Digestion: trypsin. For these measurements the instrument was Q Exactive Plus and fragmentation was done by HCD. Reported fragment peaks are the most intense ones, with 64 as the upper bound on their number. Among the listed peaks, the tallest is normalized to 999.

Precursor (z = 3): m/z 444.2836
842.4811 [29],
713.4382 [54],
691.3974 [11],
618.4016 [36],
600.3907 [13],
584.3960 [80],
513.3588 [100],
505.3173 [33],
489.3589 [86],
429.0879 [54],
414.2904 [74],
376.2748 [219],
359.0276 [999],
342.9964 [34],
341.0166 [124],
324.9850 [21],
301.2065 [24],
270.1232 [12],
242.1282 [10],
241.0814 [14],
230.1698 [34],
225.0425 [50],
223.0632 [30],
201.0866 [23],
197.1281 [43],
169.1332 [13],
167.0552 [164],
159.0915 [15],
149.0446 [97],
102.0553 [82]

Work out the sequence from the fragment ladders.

The 3+ precursor at m/z 444.2836 corresponds to a neutral mass of 1329.829 Da.

Take water plus a proton (19.018) as the start and read the y series from the C-terminus:
y1 376.2748: +357.2570 = K(+229.16)
y2 489.3589: +113.0841 = L/I
y3 618.4016: +129.0427 = E
The last y ion falls 712.43 short of MH+, which corresponds to a stretch of undetermined residues

b series (read from the N-terminus; start 1.007, a proton):
b1 301.2065: +300.1992 = A with the terminal +229.16
b2 414.2904: +113.0839 = L/I
b3 513.3588: +99.0684 = V
b4 584.3960: +71.0372 = A
b5 713.4382: +129.0422 = E
b6 842.4811: +129.0429 = E
Gap from the last b ion to MH+ - H2O: 470.34 = a gap, perhaps K(+229.16) + L/I

So the match is [TMT6plex]-AIVAEELK[TMT6plex], and its mass works out to 1329.827 Da. The mass differences alone cannot distinguish L from I.

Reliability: confident
Matched peaks:
y1 376.2748
b3 513.3588
y2 489.3589
Imm-E 102.0553
b4 584.3960
b2 414.2904
b5 713.4382
y3 618.4016
cleaved tag 230.1698
b6 842.4811
b1 301.2065
y3-18 600.3907